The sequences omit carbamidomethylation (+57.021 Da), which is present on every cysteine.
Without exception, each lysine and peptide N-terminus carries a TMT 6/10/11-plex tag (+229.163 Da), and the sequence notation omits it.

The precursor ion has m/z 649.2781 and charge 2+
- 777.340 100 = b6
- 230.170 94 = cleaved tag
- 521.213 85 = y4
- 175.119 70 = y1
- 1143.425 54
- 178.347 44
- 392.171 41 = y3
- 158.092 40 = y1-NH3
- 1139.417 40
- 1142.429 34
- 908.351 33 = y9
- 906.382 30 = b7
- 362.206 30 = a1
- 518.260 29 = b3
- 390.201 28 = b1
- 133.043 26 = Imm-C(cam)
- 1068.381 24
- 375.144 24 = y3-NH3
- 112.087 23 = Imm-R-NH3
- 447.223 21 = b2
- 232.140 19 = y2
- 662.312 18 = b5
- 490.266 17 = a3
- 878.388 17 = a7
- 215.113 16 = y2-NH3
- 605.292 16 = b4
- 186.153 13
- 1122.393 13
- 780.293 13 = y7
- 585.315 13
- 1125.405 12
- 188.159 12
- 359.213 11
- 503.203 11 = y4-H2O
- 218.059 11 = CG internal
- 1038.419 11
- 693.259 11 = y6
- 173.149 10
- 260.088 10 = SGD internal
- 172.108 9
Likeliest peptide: CGASGDECGR
Confidence: 99%
Formula: C45[13C]4H81N16[15N]O20S2
Matched intensity: 73%
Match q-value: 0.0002
From protein: Kinase suppressor of Ras 1 (KSR1, Q8IVT5)
Residues: 150-159
Order not shown by the fragments: none

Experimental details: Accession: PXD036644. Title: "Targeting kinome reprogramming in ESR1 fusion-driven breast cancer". The study covers Homo sapiens and Mus musculus. Sample details: material: patient-derived xenograft tumor; clinical group: ER-positive breast cancer; fraction: 05. Proteolytic enzyme: trypsin. These are HCD spectra acquired on LTQ Orbitrap.